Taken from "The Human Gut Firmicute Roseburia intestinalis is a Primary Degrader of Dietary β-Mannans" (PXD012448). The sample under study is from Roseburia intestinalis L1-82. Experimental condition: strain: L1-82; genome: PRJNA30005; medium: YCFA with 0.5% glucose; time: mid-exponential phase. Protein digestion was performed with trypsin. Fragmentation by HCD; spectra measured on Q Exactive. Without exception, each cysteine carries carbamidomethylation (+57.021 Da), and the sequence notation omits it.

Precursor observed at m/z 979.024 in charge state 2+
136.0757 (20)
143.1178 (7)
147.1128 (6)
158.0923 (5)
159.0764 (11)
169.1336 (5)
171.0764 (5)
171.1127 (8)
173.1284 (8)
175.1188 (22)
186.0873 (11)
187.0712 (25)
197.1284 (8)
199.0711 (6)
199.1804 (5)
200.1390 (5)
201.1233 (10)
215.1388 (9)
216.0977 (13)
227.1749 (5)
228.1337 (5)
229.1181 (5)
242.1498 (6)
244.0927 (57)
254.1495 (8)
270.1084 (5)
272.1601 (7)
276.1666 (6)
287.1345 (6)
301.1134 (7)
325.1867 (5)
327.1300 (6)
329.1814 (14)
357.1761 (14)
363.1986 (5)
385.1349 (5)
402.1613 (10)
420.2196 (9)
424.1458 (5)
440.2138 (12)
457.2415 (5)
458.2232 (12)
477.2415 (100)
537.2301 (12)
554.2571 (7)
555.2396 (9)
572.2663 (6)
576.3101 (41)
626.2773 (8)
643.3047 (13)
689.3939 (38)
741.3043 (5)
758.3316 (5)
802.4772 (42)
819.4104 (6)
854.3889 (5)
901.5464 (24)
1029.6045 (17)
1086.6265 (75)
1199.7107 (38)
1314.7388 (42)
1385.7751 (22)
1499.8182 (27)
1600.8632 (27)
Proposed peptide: DAGLTNADLGQVLLVGGSTR, probability 99%
Theoretical neutral mass: 1956.0276 Da; Matched intensity: 90%; Bond coverage: 18 of 19; From protein: Chaperone protein DnaK (dnaK, C7GAI2); Species: Roseburia intestinalis; Neutral mass: 1956.033 Da; Order not shown by the fragments: D1-A2
Fragment assignments:
y5 477.2415
y11 1086.6265
b3 244.0927
y13 1314.7388
y8 802.4772
y6 576.3101
y12 1199.7107
y7 689.3939
y15 1499.8182
y16 1600.8632
b2 187.0712
y9 901.5464
y14 1385.7751
y1 175.1188
y10 1029.6045
b4 357.1761
a4 329.1814
a3 216.0977
b7 643.3047
b5 458.2232
b5-H2O 440.2138
a2 159.0764
int(NA) 186.0873
int(DL-CO) 201.1233
int(TNAD) 402.1613
y4 420.2196
int(LT) 215.1388
b6-NH3 555.2396
b7-NH3 626.2773
int(GL) 171.1127
int(GLT-H2O) 254.1495
int(LT-H2O) 197.1284
int(GLT) 272.1601
int(NAD) 301.1134
int(GL-CO) 143.1178
b6-H2O 554.2571
y2 276.1666
int(AGL) 242.1498
int(TNA) 287.1345
b6 572.2663
b8 758.3316
b8-NH3 741.3043
int(LL-CO) 199.1804
b9-NH3 854.3889
y3 363.1986
int(QV) 228.1337
int(LL) 227.1749
int(DL) 229.1181
y1-NH3 158.0923
int(QV-CO) 200.1390